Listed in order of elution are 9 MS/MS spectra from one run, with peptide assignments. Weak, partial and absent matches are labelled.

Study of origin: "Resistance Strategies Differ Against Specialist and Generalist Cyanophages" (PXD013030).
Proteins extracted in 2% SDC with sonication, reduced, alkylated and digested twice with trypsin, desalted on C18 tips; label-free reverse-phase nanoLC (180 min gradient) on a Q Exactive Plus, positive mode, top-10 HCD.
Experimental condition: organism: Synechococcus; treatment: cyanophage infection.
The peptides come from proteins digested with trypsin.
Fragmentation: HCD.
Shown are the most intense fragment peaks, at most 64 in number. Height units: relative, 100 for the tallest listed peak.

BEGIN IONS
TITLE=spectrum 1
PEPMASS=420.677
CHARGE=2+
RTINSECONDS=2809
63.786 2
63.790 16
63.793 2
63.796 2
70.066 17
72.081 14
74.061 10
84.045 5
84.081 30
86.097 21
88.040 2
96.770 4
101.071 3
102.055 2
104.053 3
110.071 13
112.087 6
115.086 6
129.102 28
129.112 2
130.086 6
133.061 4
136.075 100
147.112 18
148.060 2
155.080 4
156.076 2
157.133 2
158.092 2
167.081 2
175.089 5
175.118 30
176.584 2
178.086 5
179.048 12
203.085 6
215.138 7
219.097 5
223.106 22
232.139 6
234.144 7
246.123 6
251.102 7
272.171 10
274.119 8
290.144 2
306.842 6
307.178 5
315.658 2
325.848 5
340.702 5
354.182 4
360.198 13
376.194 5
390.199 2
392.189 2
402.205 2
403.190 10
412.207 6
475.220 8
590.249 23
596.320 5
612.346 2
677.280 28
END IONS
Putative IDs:
1. YSDDQGR	high, 95%
Observed mass: 839.339 Da
Ions assigned: y1 175.118; y2 232.139; y3 360.198; y4 475.220; y5 590.249; y6 677.280; b2 251.102; y1-17 158.092; a2 223.106; imm Q-17 84.045; imm D 88.040; imm Q 101.071; imm R-17 112.087; imm R 129.112; imm Y 136.075

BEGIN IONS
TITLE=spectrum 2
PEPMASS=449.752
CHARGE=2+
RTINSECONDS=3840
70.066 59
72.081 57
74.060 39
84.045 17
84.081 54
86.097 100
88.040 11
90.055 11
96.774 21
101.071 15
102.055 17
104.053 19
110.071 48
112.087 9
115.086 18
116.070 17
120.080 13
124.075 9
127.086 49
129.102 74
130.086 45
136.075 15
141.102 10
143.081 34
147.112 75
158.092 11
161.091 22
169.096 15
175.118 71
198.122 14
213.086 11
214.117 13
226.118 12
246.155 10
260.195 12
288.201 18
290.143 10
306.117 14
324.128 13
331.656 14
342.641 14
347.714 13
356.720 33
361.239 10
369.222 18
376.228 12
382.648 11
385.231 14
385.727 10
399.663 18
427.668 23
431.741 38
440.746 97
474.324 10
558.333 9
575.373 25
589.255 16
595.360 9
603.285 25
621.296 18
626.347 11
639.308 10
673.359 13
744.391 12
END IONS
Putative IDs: none found
Observed mass: 897.489 Da

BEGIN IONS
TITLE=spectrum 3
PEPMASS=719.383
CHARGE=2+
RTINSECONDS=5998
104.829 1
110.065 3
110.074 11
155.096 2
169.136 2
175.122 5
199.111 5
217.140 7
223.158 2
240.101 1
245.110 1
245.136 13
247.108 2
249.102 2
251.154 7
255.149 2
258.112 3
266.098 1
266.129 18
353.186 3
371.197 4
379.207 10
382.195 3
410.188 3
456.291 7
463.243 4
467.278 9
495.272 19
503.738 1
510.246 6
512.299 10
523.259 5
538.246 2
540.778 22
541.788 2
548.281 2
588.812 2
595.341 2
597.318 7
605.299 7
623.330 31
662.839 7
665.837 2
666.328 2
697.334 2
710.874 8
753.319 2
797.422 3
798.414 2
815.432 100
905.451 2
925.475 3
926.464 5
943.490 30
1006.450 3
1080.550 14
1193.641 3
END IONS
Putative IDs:
1. IMIHQPLGGTSQR	very high, 99%
Observed mass: 1436.751 Da
Ions assigned: y5 548.281; y6 605.299; y8 815.432; y9 943.490; y10 1080.550; y10^2 540.778; y11 1193.641; y11^2 597.318; y12^2 662.839; b4 495.272; b5 623.330; y8-18 797.422; y8-17 798.414; y9-18 925.475; y9-17 926.464; y9-18^2 463.243; y11-17^2 588.812; a4 467.278; p-17^2 710.874; internal IHQ 379.207; internal MIHQ 510.246

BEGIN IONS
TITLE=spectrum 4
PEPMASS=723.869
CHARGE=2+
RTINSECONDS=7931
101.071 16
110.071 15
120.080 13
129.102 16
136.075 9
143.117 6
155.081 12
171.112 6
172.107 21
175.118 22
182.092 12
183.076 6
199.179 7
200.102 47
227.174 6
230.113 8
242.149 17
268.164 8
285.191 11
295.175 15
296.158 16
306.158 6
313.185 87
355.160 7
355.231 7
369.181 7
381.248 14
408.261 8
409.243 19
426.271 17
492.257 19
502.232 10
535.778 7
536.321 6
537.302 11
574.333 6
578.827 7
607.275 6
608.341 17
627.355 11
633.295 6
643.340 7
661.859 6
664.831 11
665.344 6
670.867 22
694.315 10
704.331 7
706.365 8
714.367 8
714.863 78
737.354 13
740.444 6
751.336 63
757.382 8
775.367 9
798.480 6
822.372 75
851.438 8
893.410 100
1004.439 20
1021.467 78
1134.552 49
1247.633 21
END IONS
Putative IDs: not identified
Observed mass: 1445.723 Da

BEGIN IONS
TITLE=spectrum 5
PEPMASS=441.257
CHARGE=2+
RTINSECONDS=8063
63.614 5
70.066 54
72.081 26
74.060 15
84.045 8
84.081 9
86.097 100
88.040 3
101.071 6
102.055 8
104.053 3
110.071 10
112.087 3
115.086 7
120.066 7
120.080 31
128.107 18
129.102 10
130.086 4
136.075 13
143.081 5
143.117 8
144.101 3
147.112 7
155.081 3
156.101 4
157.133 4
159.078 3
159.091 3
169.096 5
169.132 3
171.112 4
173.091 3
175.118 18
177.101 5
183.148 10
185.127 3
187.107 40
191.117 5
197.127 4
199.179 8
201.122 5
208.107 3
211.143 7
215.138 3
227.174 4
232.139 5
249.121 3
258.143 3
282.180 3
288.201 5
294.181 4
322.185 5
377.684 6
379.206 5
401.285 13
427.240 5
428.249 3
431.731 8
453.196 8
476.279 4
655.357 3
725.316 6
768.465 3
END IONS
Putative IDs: no confident match
Observed mass: 880.499 Da

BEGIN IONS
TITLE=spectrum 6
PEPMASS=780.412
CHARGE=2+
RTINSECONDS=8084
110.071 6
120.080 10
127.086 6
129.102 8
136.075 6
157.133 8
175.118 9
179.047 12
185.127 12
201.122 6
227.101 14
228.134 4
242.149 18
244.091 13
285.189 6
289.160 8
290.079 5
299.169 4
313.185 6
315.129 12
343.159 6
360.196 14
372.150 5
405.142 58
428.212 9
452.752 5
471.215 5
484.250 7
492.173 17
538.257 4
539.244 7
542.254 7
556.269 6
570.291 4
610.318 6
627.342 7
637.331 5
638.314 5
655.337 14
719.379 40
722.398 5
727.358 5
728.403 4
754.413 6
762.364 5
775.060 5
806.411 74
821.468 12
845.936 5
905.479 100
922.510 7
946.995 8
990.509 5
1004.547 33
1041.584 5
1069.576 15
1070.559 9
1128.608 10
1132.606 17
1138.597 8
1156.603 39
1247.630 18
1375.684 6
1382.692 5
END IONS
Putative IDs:
1. LAGADQVVSPYVAGGR	very high, 99%
Observed mass: 1558.809 Da
Ions assigned: y1 175.118; y3 289.160; y4 360.196; y7 719.379; y8 806.411; y9 905.479; y10 1004.547; y11 1132.606; y12 1247.630; y14 1375.684; b2 185.127; b3 242.149; b4 313.185; b5 428.212; b6 556.269; b7 655.337; b6-18 538.257; b6-17 539.244; b7-18 637.331; b7-17 638.314; a2 157.133; a4 285.189; a7 627.342; internal QV 228.134; internal DQ 244.091; internal ADQ 315.129; internal DQV 343.159; internal GADQ 372.150; imm Y 136.075

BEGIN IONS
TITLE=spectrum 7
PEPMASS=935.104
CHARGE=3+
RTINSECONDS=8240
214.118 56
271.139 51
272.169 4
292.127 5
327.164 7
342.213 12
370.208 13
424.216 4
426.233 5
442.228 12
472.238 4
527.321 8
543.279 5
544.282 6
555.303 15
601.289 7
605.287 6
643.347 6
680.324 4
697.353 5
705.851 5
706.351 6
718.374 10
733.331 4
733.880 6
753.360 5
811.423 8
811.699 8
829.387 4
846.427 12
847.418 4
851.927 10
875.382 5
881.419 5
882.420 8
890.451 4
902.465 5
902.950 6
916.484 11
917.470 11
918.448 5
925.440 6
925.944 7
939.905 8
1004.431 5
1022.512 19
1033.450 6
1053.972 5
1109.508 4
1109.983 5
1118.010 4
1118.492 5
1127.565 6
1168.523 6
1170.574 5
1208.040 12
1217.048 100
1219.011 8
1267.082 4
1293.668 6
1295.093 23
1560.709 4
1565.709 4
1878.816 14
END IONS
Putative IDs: not identified
Observed mass: 2802.290 Da

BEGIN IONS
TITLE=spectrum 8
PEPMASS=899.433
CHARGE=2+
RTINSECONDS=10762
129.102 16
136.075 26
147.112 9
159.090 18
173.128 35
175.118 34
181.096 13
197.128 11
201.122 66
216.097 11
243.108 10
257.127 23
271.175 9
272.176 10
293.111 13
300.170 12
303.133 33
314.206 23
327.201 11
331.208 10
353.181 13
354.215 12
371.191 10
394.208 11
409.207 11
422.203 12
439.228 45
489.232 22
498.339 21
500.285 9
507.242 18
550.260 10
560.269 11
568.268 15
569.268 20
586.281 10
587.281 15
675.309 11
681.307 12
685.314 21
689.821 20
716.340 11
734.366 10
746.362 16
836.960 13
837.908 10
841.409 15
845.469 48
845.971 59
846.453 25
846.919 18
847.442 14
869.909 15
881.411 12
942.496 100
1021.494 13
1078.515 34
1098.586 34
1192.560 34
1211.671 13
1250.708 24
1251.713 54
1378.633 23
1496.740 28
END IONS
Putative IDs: unknown
Observed mass: 1796.851 Da

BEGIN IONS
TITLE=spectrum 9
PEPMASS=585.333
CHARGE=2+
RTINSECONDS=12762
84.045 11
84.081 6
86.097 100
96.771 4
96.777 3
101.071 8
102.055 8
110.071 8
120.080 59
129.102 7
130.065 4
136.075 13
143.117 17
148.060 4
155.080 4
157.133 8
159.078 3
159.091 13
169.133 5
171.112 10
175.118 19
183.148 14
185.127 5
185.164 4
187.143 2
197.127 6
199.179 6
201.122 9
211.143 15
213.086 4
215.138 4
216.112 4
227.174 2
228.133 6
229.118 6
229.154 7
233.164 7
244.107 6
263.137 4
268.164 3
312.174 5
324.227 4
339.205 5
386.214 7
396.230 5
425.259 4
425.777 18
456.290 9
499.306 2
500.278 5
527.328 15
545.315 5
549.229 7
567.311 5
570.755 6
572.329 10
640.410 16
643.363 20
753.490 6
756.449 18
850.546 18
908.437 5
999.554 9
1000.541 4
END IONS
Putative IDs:
1. GLGWLAFLHR	very high, 99%
Observed mass: 1168.651 Da
Ions assigned: y1 175.118; y2 312.174; y3 425.259; y4 572.329; y5 643.363; y6 756.449; y8 999.554; y8^2 500.278; b2 171.112; b3 228.133; a2 143.117; internal LA-28 157.133; internal LA 185.127; internal GW-28 216.112; internal GW 244.107; imm L/I 86.097; imm H 110.071; imm F 120.080; imm W 159.091